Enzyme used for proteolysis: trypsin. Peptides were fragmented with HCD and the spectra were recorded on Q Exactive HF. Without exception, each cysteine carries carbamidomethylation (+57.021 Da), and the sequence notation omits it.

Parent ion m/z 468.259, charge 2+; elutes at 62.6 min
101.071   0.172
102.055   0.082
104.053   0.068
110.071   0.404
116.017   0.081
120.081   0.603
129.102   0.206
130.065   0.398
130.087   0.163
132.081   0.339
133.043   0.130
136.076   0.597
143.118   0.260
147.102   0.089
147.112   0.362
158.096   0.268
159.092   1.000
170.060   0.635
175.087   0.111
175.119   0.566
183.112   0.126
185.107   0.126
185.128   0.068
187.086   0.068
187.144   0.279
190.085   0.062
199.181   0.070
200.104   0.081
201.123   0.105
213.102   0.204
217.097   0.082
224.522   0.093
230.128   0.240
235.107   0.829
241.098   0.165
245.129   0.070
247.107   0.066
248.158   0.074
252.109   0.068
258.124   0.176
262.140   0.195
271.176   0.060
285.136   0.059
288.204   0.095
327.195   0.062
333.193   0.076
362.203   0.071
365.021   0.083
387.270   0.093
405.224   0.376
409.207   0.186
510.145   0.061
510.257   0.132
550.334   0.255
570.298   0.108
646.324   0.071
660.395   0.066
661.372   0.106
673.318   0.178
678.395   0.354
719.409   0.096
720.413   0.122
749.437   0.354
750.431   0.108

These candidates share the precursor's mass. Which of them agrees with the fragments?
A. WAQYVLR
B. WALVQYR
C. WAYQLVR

A, that is, WAQYVLR. Looking at matched b and y ions, we get 7 for A, 4 for B and 5 for C.

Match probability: 0.99
Peak annotations:
101.071,immonium Q
136.076,immonium Y
159.092,immonium W
175.119,y1
230.128,a2
258.124,b2
271.176,y2-17
288.204,y2
387.270,y3
550.334,y4
661.372,y5-17
678.395,y5
749.437,y6